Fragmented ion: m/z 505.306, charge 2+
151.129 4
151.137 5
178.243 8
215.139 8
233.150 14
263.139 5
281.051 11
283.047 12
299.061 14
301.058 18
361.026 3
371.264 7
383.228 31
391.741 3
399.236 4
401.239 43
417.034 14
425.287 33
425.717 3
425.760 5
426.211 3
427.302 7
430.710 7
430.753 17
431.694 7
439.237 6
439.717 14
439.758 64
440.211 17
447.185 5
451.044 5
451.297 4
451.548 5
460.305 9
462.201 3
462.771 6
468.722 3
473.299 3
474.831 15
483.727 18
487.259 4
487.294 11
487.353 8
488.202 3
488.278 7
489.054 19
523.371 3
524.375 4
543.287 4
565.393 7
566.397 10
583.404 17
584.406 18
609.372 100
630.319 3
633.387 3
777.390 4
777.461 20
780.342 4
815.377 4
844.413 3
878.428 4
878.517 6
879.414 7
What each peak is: 609.372 = b(5), 439.758 = b(8)²⁺, 401.239 = y(4), 383.228 = y(4)-H2O, 777.461 = b(7), 430.753 = b(8)-H2O²⁺, 233.150 = y(2), 215.139 = y(2)-H2O, 878.517 = b(8), 399.236 = b(3)
Likeliest peptide: LREPLPATL, confident, 99%
Mods: none | Chemical formula: C46H80N12O13 | Explained intensity: 42% | Backbone bonds with an ion: 4 of 8 | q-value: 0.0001 | Protein: RNA cytosine C(5)-methyltransferase NSUN2 (NSUN2, Q08J23) | Protein positions: 70-78 | Order not shown by the fragments: L1-E3, P4-L5, P6-A7

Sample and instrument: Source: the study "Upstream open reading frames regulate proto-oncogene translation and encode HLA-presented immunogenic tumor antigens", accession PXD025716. Organism(s): Homo sapiens. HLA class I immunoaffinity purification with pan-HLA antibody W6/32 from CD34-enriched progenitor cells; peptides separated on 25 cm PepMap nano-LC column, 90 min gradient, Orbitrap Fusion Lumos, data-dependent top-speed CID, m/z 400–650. Sample details: material: CD34-enriched hematopoietic progenitor cells from mobilized blood; clinical group: benign (no hematological malignancy); extract: HLA class I peptides (W6/32 immunoaffinity); method: nano-LC-MS/MS, Orbitrap Fusion Lumos, CID, positive. Enzyme: none (no digestion step). Spectra were acquired by CID fragmentation.